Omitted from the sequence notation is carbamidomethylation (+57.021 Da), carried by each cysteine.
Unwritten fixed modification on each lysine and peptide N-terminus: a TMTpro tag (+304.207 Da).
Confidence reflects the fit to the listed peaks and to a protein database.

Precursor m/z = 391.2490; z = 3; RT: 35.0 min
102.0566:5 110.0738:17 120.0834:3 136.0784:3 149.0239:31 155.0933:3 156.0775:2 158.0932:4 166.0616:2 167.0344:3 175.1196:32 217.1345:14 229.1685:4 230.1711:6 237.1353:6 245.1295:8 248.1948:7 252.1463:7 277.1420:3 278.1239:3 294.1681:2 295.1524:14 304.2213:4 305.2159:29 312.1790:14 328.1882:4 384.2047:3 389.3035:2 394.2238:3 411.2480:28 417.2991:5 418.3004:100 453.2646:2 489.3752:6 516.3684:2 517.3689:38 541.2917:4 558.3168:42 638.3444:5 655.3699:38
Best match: LVPFVHR
Estimated confidence: secure
Alternative assignments: n/a
Mods: only the fixed ones | Formula: C50[13C]7H91N13[15N]2O11 | Matched intensity: 81% | Protein: FHF complex subunit HOOK-interacting protein 1B (Fhip1b, Q3U2I3) | Position in protein: 216-222 | Species: Mus musculus | Observed mass: 1170.725 Da
Peak identities:
102.0566 5 ?
110.0738 17 immonium H
120.0834 3 immonium F
136.0784 3 ?
149.0239 31 ?
155.0933 3 ?
156.0775 2 ?
158.0932 4 y1-NH3
166.0616 2 ?
167.0344 3 ?
175.1196 32 y1
217.1345 14 internal PF-CO
229.1685 4 ?
230.1711 6 ?
237.1353 6 internal VH
245.1295 8 internal PF
248.1948 7 ?
252.1463 7 ?
277.1420 3 ?
278.1239 3 ?
294.1681 2 y2-H2O
295.1524 14 y2-NH3
304.2213 4 ?
305.2159 29 tag ion
312.1790 14 y2
328.1882 4 y5++
384.2047 3 internal FVH
389.3035 2 ?
394.2238 3 y3-NH3
411.2480 28 y3
417.2991 5 ?
418.3004 100 b1
453.2646 2 ?
489.3752 6 a2
516.3684 2 ?
517.3689 38 b2
541.2917 4 y4-NH3
558.3168 42 y4
638.3444 5 y5-NH3
655.3699 38 y5

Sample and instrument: The specimen is from Mus musculus. Sample conditions: material: medial prefrontal cortex. The proteins had been digested by trypsin. Instrument: Orbitrap Fusion Lumos.